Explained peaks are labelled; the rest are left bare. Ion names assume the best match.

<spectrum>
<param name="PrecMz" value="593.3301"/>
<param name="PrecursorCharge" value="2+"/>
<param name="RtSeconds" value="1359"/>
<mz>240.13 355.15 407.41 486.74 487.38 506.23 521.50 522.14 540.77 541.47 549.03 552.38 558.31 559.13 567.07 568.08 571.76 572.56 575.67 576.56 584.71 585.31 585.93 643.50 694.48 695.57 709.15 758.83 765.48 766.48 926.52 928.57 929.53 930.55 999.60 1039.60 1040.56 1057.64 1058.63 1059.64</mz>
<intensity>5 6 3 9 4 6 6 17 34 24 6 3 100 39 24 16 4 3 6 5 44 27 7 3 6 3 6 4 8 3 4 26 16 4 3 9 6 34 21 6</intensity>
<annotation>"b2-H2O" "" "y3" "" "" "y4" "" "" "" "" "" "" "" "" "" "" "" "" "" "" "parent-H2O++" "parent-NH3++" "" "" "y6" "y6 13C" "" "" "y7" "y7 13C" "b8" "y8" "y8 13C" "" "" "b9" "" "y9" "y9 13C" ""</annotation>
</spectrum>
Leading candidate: KEYASTVFLK
Reliability: 0.99
Not ruled out: none in contention
PTMs: none
Calculated monoisotopic mass: 1184.6441 Da
Error: +1.3 ppm
Explained intensity: 38%
Bonds covered: 8 of 9
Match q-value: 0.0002
Precursor neutral mass: 1184.646 Da
Residues whose order the peaks leave open: S5-T6

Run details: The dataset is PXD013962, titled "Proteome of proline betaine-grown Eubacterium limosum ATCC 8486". Sample organism: Eubacterium limosum. Anaerobic cultures harvested at OD600 0.45; cryogrinding, RIPA and urea/thiourea lysis, TCA precipitation, trypsin digestion; 2D LC (high-pH C18, 8 fractions, then low-pH C18) on Orbitrap Fusion with CID/ETD ion-trap MS2. Recorded for this sample: strain: ATCC 8486; material: cells; medium: defined medium with 50 mM proline betaine; treatment: growth substrate proline betaine. Digestion: trypsin. Acquisition instrument: Orbitrap Fusion. Expect fragment mass errors of up to 0.5 m/z.